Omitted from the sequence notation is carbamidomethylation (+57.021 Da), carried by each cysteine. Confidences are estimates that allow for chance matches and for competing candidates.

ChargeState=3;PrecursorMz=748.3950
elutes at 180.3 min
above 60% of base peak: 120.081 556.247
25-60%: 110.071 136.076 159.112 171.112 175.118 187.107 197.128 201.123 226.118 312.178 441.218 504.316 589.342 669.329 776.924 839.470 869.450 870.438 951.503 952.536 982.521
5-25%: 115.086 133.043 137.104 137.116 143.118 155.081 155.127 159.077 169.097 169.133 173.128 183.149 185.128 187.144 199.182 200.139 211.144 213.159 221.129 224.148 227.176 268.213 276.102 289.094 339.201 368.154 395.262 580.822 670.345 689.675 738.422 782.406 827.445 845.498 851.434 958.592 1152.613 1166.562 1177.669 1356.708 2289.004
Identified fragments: 110.071 -> Imm-H, 120.081 -> Imm-F, 143.118 -> internal GI-CO, 159.077 -> internal GT, 159.112 -> a2, 169.097 -> b2-H2O, 169.133 -> internal PV-CO, 171.112 -> internal GI, 173.128 -> internal LS-CO, 175.118 -> y1, 187.107 -> b2, 197.128 -> internal PV, 199.182 -> internal IL-CO, 201.123 -> internal LS, 226.118 -> b3-H2O, 227.176 -> internal IL, 312.178 -> y2, 441.218 -> y3, 556.247 -> y4, 669.329 -> y5, 670.345 -> y12-NH3++, 776.924 -> y14++, 782.406 -> y6, 827.445 -> y15++, 851.434 -> y7-H2O, 869.450 -> y7, 982.521 -> y8, 1356.708 -> y12
Leading candidate: VSGTSASTPVFGGILSLIN(deam)EHR [0.99]
Modifications: deamidation on N19; Matched intensity: 56%; Backbone bonds with an ion: 12 of 21; From protein: Tripeptidyl-peptidase 1 (TPP1, O14773); Protein's organism: Homo sapiens; Neutral mass: 2242.163 Da; Residues whose order the peaks leave open: V1-S2, G3-S7, P9-V10, F11-I14

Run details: The sample was prepared from Homo sapiens. Sample conditions: material: formalin-fixed paraffin-embedded tumor tissue; clinical group: diffuse large B-cell lymphoma; mixed: patient tumor and super-SILAC cell line standard; extract: tryptic peptides, strong anion exchange fractionation. Tandem mass spectra were obtained by HCD.